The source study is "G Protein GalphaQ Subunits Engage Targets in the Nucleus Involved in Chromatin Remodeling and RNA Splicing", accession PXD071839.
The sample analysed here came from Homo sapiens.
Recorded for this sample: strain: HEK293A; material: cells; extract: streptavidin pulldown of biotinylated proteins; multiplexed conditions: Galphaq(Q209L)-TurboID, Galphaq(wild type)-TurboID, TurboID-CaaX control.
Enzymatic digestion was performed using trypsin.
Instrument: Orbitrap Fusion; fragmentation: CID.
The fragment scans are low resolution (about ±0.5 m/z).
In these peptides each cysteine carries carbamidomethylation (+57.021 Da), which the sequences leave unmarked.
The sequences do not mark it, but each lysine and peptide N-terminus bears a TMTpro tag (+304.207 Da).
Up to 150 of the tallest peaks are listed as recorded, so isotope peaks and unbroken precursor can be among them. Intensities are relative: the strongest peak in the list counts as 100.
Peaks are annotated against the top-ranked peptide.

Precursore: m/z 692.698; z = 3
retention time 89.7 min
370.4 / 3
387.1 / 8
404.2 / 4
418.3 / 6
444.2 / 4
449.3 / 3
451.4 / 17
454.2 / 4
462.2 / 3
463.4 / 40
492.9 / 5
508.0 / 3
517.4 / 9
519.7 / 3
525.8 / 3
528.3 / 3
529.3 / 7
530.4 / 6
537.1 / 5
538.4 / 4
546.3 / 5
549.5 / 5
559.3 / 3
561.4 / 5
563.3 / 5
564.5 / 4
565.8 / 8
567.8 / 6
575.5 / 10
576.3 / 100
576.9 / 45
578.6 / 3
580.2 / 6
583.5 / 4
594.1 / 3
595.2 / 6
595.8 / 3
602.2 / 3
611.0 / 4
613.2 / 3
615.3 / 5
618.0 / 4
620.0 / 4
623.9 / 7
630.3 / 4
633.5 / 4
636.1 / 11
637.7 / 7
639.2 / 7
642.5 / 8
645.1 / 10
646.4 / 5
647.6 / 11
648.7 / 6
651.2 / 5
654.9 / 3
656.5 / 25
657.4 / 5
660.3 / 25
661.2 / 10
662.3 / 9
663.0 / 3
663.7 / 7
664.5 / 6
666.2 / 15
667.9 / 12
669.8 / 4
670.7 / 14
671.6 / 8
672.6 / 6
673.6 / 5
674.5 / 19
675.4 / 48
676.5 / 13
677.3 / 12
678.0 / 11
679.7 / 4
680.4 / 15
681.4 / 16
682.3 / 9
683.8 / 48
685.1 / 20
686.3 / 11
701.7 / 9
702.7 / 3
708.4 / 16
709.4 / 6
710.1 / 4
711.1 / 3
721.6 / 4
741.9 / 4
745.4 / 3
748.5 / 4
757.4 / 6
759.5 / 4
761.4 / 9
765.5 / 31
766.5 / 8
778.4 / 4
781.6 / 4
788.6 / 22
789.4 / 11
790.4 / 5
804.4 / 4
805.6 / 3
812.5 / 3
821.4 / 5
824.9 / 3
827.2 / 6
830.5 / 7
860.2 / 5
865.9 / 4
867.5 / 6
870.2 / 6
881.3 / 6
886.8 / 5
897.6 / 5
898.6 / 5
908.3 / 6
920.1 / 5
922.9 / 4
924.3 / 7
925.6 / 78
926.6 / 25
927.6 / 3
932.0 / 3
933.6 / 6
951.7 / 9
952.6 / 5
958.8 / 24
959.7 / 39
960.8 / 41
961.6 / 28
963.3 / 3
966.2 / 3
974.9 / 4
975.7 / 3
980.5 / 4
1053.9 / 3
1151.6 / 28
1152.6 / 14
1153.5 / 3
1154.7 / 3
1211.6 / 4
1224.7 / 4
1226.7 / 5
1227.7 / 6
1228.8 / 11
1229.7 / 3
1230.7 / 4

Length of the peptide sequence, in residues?
It contains 12 residues.

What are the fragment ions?
451.4 [y1+ +K], 708.4 [y3+ +PC], 765.5 [y4+ +G], 645.1 [y8++], 701.7 [y9++ +I], 418.3 [b1+ +L], 546.3 [b2+ +Q], 675.4 [b3+ +E], 788.6 [b4+ +I], 656.5 [b8++], 685.1 [b9++ +G], 463.4 [b5++ or y5++], 576.3 [y7++ or b7++], 647.6 [b8-H2O++ or a3+], 925.6 [b5+ or y5+], 1151.6 [y7+ or b7+], 676.5 [b3+ 13C], 709.4 [y3+ 13C], 766.5 [y4+ 13C], 789.4 [b4+ 13C]

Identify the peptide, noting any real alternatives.
LQEIHPECGPCK
Est. probability: 99%

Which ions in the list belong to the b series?
b1, b2, b3, b4, b8 and b9.

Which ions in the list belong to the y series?
y1, y3, y4, y8 and y9.

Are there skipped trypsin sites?
Count: 0.